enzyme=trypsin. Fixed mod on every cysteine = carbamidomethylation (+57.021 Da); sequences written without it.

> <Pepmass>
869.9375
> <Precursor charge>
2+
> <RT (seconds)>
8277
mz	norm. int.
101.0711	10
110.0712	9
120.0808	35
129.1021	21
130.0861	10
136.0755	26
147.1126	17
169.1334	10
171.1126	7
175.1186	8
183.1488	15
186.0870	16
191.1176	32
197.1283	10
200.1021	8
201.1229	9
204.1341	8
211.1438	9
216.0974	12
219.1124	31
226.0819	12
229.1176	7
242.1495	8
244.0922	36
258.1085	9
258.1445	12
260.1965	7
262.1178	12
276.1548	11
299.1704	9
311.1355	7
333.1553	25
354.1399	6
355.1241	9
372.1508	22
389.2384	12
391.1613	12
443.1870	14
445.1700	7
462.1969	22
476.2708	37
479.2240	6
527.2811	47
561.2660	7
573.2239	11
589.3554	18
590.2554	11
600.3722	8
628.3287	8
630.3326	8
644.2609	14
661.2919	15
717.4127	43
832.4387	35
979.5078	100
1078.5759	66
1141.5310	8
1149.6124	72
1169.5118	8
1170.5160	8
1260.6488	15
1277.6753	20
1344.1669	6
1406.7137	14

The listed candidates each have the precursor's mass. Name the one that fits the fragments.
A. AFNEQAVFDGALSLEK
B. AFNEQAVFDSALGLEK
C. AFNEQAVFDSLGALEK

A: AFNEQAVFDGALSLEK. In terms of matched b and y ions, the counts are 17 for A, 15 for B and 15 for C.

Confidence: 99%
Peak annotations: 101.0711: imm Q, 120.0808: imm F, 129.1021: y1-H2O, 130.0861: y1-NH3, 147.1126: y1, 171.1126: int AV, 191.1176: a2, 200.1021: int QA, 201.1229: int LS, 216.0974: int NE-CO, 219.1124: b2, 226.0819: int NE-H2O, 242.1495: int GAL, 244.0922: int NE, 258.1085: int EQ, 258.1445: y2-H2O, 262.1178: int FN, 276.1548: y2, 299.1704: int QAV, 333.1553: b3, 354.1399: int NEQ-H2O, 372.1508: int NEQ, 389.2384: y3, 391.1613: int FNE, 443.1870: int NEQA, 445.1700: b4-NH3, 462.1969: b4, 476.2708: y4, 573.2239: b5-NH3, 589.3554: y5, 590.2554: b5, 630.3326: y12-H2O 2+, 644.2609: b6-NH3, 661.2919: b6, 717.4127: y7, 832.4387: y8, 979.5078: y9, 1078.5759: y10, 1149.6124: y11, 1260.6488: y12-NH3, 1277.6753: y12, 1406.7137: y13